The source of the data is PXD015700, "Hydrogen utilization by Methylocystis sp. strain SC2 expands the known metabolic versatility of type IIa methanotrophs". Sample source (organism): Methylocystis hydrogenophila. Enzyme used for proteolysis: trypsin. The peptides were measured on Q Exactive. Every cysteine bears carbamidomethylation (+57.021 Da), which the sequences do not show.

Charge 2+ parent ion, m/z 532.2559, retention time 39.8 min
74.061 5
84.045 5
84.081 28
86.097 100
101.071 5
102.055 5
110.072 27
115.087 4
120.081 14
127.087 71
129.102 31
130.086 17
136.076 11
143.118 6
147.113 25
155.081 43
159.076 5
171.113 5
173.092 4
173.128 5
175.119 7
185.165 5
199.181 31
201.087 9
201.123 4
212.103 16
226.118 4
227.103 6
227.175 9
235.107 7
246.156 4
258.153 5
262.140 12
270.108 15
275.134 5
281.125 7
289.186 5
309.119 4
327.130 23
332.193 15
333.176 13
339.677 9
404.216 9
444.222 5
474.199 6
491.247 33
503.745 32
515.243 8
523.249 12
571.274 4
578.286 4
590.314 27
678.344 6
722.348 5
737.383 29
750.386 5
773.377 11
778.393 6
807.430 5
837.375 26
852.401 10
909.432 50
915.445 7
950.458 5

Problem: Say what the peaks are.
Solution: 147.113 [y1 +K] | 262.140 [y2 +D] | 333.176 [y3 +A] | 404.216 [y4 +A] | 491.247 [y5 +S] | 590.314 [y6 +V] | 737.383 [y7 +F] | 909.432 [y9 +GD] | 503.745 [y10++ +P] | 155.081 [b2 +GP] | 212.103 [b3 +G] | 327.130 [b4 +D] | 474.199 [b5 +F] | 129.102 [y1-H2O] | 130.086 [y1-NH3] | 309.119 [b4-H2O] | 127.087 [a2] | 523.249 [prec-H2O++] | 159.076 [int. SA] | 270.108 [int. PGD] | 84.081 [imm. K-NH3] | 120.081 [imm. F]

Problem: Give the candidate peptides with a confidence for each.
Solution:
- GPGDFVSAADK (0.99)

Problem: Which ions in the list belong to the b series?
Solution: b2, b3, b4 and b5.

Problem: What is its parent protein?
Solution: Inositol-1-monophosphatase (F7D13_15490, A0ABX6EKJ7, Methylocystis rosea), residues 37 to 47; number of other genes with the same peptide: 1.

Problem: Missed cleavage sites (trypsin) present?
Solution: Count: 0.

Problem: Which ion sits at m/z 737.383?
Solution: m/z 737.383 represents y7, namely the last 7 residues (FVSAADK), charge 1+.